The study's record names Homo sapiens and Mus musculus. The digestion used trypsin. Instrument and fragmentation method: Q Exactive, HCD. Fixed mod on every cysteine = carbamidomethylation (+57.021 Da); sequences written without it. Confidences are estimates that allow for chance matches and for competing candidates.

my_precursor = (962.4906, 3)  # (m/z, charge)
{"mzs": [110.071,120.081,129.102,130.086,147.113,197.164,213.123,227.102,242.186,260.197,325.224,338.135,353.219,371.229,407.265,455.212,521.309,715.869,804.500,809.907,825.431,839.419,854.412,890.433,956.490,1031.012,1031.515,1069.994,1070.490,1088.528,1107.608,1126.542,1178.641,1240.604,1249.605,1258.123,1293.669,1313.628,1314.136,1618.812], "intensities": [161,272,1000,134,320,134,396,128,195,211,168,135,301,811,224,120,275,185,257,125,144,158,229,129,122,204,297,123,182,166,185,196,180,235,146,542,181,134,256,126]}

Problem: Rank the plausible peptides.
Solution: KIEPELDGSAQVTSHDASTN[+0.9840]GLINFIK (high, 95%)

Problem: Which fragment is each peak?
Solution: 129.102 -> y1-H2O; 371.229 -> b3; 1258.123 -> y24²⁺; 147.113 -> y1; 353.219 -> b3-H2O; 1031.515 -> y20²⁺ iso1; 521.309 -> y4; 120.081 -> immonium F; 804.500 -> y7; 1314.136 -> y25-NH3²⁺; 854.412 -> b16²⁺; 407.265 -> y3; 260.197 -> y2; 1031.012 -> y20²⁺; 1126.542 -> b22²⁺; 242.186 -> b2; 715.869 -> y13²⁺; 1107.608 -> y10; 1070.490 -> b21²⁺ iso1; 1293.669 -> y12; 1178.641 -> y11; 1088.528 -> y21²⁺; 110.071 -> immonium H; 1249.605 -> y24-NH3²⁺; 825.431 -> b7; 1313.628 -> b25²⁺; 130.086 -> y1-NH3; 227.102 -> int(EP); 1618.812 -> y15; 809.907 -> y15²⁺; 1069.994 -> b21²⁺; 956.490 -> precursor-H2O³⁺; 455.212 -> int(PELD)

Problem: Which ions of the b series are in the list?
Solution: b2, b3, b7, b16, b21, b22 and b25.

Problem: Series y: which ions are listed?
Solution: y1, y2, y3, y4, y7, y10, y11, y12, y13, y15, y20, y21 and y24.